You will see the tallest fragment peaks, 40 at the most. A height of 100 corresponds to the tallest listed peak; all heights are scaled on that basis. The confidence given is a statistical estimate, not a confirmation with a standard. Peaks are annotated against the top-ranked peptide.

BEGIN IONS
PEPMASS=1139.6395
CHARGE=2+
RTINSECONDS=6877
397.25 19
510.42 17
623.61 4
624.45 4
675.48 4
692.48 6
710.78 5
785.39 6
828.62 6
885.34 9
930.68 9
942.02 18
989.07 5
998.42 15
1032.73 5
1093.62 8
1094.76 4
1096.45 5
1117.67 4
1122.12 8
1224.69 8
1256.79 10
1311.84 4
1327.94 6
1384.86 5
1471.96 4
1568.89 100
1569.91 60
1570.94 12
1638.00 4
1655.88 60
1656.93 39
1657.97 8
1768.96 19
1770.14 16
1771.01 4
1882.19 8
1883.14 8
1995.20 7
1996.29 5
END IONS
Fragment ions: y9 at 930.68; y10 at 1093.62; y11 at 1256.79; y12 at 1327.94; y13 at 1384.86; y14 at 1471.96; y15 at 1568.89; y16 at 1655.88; y16++ at 828.62; y17 at 1768.96; y17++ at 885.34; y18 at 1882.19; y19 at 1995.20; y19++ at 998.42; b3 at 397.25; b4 at 510.42; b5 at 623.61; b6 at 710.78; y16-H2O at 1638.00; y19-H2O++ at 989.07; b6-H2O at 692.48; y10 iso1 at 1094.76; y15 iso1 at 1569.91; y16 iso1 at 1656.93; y17 iso1 at 1770.14; y18 iso1 at 1883.14; y19 iso1 at 1996.29
Proposed sequence: (cam)-LLIILSPSGAYYGGETLKPTK [likely]
Observed mass: 2277.264 Da

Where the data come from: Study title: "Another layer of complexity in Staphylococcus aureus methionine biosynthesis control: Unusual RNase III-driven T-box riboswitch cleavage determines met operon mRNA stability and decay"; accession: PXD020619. The material is from Staphylococcus aureus subsp. aureus str. Newman. The sample: strain: Newman; material: cells; medium: chemically defined medium without methionine; treatment: methionine addition after methionine deprivation; dose: 10 mM methionine; time: 240 min after methionine addition; method: Orbitrap Elite, label-free. Protein digestion was performed with trypsin. Fragmentation mode: CID. MS2 resolution: low (0.5 m/z tolerance).